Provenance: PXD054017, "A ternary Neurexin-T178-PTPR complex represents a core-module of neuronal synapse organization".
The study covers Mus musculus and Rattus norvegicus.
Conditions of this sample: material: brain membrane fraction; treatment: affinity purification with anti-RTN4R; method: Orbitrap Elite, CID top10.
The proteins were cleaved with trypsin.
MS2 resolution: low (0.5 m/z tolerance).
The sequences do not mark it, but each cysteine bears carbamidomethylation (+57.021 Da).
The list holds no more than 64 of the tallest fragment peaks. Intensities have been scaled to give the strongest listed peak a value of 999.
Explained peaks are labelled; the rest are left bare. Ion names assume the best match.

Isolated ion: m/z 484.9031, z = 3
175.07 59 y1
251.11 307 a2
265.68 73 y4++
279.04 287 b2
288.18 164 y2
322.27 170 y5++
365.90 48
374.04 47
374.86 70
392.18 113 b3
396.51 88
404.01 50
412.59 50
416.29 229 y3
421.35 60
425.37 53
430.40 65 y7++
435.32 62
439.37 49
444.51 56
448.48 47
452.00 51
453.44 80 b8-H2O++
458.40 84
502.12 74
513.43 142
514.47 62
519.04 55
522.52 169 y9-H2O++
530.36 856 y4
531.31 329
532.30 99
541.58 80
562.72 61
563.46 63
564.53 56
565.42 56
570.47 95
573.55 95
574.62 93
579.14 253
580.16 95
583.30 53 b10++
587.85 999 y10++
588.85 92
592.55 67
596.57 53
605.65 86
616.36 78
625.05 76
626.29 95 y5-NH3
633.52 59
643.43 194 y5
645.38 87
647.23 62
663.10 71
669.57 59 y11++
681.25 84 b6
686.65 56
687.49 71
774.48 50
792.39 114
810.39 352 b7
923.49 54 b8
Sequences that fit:
1) DYLSDSELNQLR - 99%
Molecular formula: C61H97N17O24 | Calculated monoisotopic mass: 1451.6892 Da | Share of listed intensity explained: 56% | Bond coverage: 10 of 11 | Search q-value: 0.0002 | Order taken from the database: S4-D5